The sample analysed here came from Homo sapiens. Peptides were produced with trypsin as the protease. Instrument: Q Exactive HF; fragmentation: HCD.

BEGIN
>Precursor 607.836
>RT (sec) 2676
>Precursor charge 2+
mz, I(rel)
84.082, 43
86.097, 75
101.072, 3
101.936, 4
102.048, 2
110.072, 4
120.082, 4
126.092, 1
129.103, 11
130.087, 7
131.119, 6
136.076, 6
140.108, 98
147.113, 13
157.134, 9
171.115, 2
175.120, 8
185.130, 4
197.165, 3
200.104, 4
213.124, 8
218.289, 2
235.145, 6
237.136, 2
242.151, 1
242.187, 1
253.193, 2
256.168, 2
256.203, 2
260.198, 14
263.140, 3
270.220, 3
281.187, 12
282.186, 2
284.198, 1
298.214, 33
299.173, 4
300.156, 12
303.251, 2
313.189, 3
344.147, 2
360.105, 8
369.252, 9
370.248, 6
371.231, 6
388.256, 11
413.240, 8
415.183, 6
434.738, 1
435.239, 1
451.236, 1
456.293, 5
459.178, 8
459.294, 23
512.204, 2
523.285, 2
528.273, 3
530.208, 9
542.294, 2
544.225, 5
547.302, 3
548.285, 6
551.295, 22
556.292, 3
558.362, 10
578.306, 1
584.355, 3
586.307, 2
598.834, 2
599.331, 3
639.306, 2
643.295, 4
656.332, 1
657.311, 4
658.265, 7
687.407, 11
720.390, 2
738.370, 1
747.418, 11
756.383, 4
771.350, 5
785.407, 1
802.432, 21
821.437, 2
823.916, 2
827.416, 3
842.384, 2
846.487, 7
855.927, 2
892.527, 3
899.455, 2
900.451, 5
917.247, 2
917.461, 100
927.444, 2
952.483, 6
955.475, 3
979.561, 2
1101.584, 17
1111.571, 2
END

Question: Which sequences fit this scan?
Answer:
1. LK[Propionyl]DDEVAQLK 0.90

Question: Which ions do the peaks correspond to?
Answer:
- 84.082: imm K-NH3
- 86.097: imm L/I
- 101.072: imm Q
- 129.103: y1-H2O
- 130.087: y1-NH3
- 147.113: y1
- 171.115: int. VA
- 200.104: int. AQ
- 242.151: int. QL
- 242.187: y2-H2O
- 260.198: y2
- 270.220: a2
- 281.187: b2-NH3
- 298.214: b2
- 299.173: int. VAQ
- 300.156: int. K[Propionyl]D
- 313.189: int. AQL
- 344.147: int. DEV
- 360.105: int. DDE
- 370.248: y3-H2O
- 371.231: y3-NH3
- 388.256: y3
- 413.240: b3
- 415.183: int. K[Propionyl]DD
- 459.294: y4
- 528.273: b4
- 542.294: y9-H2O++
- 544.225: int. K[Propionyl]DDE
- 551.295: y9++
- 558.362: y5
- 598.834: prec-H2O++
- 599.331: prec-H2O++ isotope
- 639.306: b5-H2O
- 657.311: b5
- 687.407: y6
- 738.370: b6-H2O
- 756.383: b6
- 785.407: y7-NH3
- 802.432: y7
- 827.416: b7
- 899.455: y8-H2O
- 917.461: y8
- 955.475: b8
- 1101.584: y9

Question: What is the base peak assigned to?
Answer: That peak, m/z 917.461, is y8: the last 8 residues (DDEVAQLK), charge 1+.

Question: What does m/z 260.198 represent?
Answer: That peak, m/z 260.198, is y2: the last 2 residues (LK), charge 1+.

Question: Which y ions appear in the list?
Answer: y1, y2, y3, y4, y5, y6, y7, y8 and y9.

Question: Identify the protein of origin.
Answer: L-lactate dehydrogenase B chain (LDHB, P07195), residues 309 to 318.